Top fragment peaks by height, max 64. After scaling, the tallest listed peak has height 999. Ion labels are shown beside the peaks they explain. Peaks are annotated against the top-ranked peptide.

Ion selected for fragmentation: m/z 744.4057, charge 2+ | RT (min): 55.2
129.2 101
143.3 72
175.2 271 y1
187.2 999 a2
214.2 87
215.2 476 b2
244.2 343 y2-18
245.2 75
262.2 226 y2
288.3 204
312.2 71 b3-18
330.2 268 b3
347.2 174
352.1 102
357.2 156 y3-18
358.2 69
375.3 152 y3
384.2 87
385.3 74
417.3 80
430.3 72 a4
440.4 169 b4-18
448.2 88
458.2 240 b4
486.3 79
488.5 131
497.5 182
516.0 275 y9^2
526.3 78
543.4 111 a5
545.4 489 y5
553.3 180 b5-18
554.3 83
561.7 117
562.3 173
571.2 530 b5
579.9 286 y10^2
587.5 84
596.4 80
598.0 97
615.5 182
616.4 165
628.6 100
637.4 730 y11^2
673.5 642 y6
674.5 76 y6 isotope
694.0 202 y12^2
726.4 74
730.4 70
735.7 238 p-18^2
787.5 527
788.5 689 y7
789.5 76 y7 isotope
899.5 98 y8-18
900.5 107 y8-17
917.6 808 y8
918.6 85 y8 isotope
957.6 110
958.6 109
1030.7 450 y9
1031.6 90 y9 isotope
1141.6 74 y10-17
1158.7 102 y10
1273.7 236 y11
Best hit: TLDQLEDKGLISR (99%)
Intensity explained: 73%
Precursor neutral mass: 1486.797 Da
Order taken from the database: G9-L10

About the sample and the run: The sample: organism: Salmonella enterica serovar Typhimurium; material: cells; medium: M9CA medium with glucose. The proteins had been digested by trypsin. Acquired on Orbitrap Fusion Lumos. Expect fragment mass errors of up to 0.5 m/z.